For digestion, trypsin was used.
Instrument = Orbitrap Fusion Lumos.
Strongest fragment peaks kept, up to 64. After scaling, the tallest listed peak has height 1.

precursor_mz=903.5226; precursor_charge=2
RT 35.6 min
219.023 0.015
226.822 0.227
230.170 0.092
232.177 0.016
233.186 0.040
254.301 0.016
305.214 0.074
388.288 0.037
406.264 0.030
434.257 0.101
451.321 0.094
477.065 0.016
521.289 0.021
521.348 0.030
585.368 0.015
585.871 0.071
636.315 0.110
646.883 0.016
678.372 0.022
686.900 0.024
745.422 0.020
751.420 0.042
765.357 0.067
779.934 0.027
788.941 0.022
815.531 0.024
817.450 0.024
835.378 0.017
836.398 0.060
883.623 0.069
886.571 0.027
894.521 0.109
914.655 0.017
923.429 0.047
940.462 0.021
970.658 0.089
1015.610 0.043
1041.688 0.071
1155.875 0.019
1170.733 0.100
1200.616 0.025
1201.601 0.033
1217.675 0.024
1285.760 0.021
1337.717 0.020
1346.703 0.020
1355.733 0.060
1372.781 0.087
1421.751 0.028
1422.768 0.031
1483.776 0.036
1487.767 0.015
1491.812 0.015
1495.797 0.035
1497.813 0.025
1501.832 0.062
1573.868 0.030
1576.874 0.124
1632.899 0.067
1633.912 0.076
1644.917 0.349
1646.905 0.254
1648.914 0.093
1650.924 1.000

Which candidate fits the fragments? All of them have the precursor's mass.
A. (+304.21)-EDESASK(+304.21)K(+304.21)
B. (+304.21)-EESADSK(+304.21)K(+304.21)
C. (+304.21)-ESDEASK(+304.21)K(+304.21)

Final answer: C, (+304.21)-ESDEASK(+304.21)K(+304.21).

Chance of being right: 0.99
Matched peaks: 636.32 b3; 894.52 p-H2O²⁺; 434.26 b1; 1170.73 y5; 451.32 y1; 970.66 y3; 1372.78 y7; 305.21 intact tag; 1041.69 y4; 585.87 y5²⁺; 883.62 y2; 765.36 b4; 1355.73 b7; 836.40 b5; 923.43 b6; 521.35 y4²⁺; 406.26 a1; 686.90 y7²⁺; 678.37 b7²⁺; 1285.76 y6; 521.29 b2; 1337.72 b7-H2O